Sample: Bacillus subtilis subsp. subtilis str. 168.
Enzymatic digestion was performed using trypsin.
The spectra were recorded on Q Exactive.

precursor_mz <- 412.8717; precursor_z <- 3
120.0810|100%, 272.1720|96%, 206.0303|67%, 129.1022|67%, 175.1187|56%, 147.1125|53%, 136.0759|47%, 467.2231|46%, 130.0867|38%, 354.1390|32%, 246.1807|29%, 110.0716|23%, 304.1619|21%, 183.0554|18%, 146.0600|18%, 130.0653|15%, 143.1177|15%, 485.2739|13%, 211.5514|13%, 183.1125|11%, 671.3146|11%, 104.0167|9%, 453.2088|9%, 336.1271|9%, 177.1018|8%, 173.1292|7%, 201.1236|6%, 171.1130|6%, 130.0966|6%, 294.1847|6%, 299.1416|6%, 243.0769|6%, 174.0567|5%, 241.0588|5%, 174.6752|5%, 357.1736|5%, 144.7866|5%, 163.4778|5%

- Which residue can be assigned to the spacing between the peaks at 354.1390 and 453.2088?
  Here the gap is 99.0698, a match for valine (V) with its residue mass of 99.0684.

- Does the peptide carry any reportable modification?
  None to report.

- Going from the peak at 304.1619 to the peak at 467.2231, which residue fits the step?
  The match is tyrosine (Y): gap 163.0612, residue mass 163.0633.

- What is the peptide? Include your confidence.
  SEHVIGFYER (firm, 99%)

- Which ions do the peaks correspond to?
  110.0716 = immonium H, 120.0810 = immonium F, 136.0759 = immonium Y, 143.1177 = int IG-CO, 171.1130 = int IG, 175.1187 = y1+, 304.1619 = y2+, 336.1271 = b3-H2O+, 354.1390 = b3+, 453.2088 = b4+, 467.2231 = y3+, 671.3146 = y5+

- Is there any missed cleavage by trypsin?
  None present.

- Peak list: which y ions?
  y1, y2, y3 and y5.